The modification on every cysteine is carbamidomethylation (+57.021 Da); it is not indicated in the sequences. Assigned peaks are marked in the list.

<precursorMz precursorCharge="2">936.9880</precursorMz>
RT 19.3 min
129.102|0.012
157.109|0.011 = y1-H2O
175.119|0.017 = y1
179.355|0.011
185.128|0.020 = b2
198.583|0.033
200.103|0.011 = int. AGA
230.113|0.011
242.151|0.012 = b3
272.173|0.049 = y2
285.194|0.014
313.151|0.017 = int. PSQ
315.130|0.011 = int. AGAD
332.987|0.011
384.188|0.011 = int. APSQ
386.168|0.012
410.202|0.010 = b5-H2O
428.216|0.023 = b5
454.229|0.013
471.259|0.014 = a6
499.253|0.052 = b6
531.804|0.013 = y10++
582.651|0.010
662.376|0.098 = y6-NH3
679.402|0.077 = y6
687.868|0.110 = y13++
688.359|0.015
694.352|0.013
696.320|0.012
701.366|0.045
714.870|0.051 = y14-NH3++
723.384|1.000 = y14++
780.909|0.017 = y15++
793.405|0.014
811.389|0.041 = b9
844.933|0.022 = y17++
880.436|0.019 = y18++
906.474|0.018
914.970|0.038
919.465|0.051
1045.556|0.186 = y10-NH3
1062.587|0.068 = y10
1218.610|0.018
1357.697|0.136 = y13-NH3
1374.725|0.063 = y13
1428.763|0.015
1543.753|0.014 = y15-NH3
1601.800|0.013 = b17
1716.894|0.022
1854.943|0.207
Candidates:
* LAGADAPSQPTGQPGPRPR - 99%
Mods: none
Calculated mass: 1871.9602 Da
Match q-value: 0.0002
Species: Sordaria macrospora
Measured neutral mass: 1871.961 Da
Stretches of unproven order: P7-Q9, P10-Q13, P14-R17

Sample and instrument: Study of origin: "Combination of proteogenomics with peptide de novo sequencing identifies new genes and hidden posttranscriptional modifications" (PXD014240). The sample originates from Sordaria macrospora. Recorded for this sample: strain: R19027 (wild type); genotype: wild type; genome: PRJNA391581; material: mycelium; time: 7 days; medium: BMM liquid medium; method: trypsin digestion, pH 8. The proteins had been digested by trypsin.